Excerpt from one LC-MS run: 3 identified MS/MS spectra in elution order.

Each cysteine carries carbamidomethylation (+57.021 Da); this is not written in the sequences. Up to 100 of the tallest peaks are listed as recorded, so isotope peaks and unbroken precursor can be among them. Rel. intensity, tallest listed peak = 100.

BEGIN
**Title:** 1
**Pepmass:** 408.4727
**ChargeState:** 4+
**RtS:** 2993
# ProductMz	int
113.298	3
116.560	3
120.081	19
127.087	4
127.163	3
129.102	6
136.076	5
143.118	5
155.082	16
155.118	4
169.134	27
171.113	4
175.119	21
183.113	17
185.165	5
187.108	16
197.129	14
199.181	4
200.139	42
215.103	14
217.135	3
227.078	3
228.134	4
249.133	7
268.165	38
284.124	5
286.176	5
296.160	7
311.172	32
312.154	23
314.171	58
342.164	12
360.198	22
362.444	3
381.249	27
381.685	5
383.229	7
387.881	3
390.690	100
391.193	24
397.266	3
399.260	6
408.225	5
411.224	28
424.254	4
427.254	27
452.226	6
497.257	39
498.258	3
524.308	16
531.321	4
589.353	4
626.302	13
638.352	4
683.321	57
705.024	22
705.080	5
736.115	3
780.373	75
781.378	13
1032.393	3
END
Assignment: VDVIPVNLPGEHGQR at M+1
Match confidence: 90%
Matched intensity: 76%
Cleavages seen: 10 of 14
Measured neutral mass: 1629.862 Da (M+1 peak)
Peak annotations: 127.087: int. PG-CO, 155.082: int. PG, 169.134: int. PV-CO, 175.119: y1, 187.108: a2, 197.129: int. PV, 200.139: int. NL-CO, 215.103: b2, 228.134: int. NL, 249.133: y4 2+, 268.165: int. LPG, 284.124: int. PGE, 286.176: a3, 296.160: b3-H2O, 311.172: int. PVN, 314.171: b3, 342.164: y6 2+, 360.198: y3, 381.685: y7-H2O 2+, 390.690: y7 2+, 391.193: y7 2+ iso1, 399.260: a4, 408.225: p 4+, 424.254: int. IPVN, 427.254: b4, 497.257: y4, 498.258: y4 iso1, 524.308: b5, 626.302: y5, 683.321: y6, 780.373: y7, 781.378: y7 iso1

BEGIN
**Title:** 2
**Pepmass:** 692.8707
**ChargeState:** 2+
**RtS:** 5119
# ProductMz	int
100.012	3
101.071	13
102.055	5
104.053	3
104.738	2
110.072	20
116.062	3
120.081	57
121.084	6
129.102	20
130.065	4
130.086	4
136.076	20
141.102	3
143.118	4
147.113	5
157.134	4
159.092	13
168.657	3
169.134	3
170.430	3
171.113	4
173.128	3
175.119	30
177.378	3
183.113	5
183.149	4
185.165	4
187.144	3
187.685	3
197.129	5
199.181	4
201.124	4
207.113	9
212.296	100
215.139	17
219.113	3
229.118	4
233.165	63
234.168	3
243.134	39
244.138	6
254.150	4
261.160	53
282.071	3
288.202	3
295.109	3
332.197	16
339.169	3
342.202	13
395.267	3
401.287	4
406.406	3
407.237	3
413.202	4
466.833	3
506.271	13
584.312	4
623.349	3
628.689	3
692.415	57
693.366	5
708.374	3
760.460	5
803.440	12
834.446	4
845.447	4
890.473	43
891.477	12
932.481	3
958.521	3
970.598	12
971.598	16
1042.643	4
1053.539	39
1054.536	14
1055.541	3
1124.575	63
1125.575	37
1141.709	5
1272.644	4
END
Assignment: LFAYSSWEILR
Match confidence: 90%
Precursor mass error: +5.9 ppm
Matched intensity: 56%
Cleavages seen: 7 of 10
Measured neutral mass: 1383.727 Da
Peak annotations: 102.055: immonium E, 120.081: immonium F, 121.084: immonium F iso1, 136.076: immonium Y, 159.092: immonium W, 175.119: y1, 215.139: int. EI-CO, 219.113: int. FA, 233.165: a2, 234.168: a2 iso1, 243.134: int. EI, 244.138: int. EI iso1, 261.160: b2, 288.202: y2, 332.197: b3, 401.287: y3, 803.440: y6, 890.473: y7, 891.477: y7 iso1, 1053.539: y8, 1054.536: y8 iso1, 1055.541: y8 iso2, 1124.575: y9, 1125.575: y9 iso1

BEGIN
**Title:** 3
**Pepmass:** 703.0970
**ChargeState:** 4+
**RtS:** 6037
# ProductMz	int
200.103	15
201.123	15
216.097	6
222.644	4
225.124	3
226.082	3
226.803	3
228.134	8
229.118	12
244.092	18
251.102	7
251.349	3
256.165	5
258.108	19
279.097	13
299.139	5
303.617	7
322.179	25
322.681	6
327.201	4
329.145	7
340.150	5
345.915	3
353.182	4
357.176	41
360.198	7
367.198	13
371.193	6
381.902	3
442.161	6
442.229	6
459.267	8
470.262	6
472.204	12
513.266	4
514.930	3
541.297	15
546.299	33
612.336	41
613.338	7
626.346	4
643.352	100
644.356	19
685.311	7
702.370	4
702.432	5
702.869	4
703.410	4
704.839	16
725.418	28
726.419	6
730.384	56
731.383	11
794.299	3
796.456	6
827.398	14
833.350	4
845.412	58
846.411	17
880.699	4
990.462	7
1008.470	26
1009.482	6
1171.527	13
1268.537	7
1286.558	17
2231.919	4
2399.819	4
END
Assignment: VEQIAAIAQELNELDYYDSPSVNAR at M+1
Match confidence: 85%
Matched intensity: 86%
Cleavages seen: 16 of 24
Measured neutral mass: 2808.359 Da (M+1 peak)
Peak annotations: 200.103: int. AQ, 201.123: a2, 216.097: int. NE-CO, 226.082: int. NE-H2O, 228.134: int. LN, 229.118: b2, 244.092: int. NE, 251.102: int. DY-CO, 256.165: int. IAA, 258.108: int. EQ, 279.097: int. DY, 322.179: y6 2+, 322.681: y6 2+ iso1, 327.201: int. AAIA, 329.145: int. AQE, 340.150: b3-NH3, 353.182: int. EQI-H2O, 357.176: b3, 360.198: y3, 371.193: int. EQI, 442.161: int. DYY, 442.229: int. EQIA, 459.267: y4, 470.262: b4, 472.204: int. NELD, 541.297: b5, 546.299: y5, 612.336: b6, 613.338: b6 iso1, 643.352: y6, 644.356: y6 iso1, 725.418: b7, 726.419: b7 iso1, 730.384: y7, 731.383: y7 iso1, 796.456: b8, 827.398: y8-H2O, 845.412: y8, 846.411: y8 iso1, 990.462: y9-H2O, 1008.470: y9, 1009.482: y9 iso1, 1171.527: y10, 1286.558: y11

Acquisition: Taxonomy: Homo sapiens. Sample conditions: strain: primary adipose-derived stem cells; medium: StemPro E8 serum- and albumin-free medium; time: 24 h preconditioning; method: nanoUPLC C18 reversed phase, Q Exactive Plus, positive mode, label-free. Peptides were generated by digestion with trypsin. Fragmented by HCD.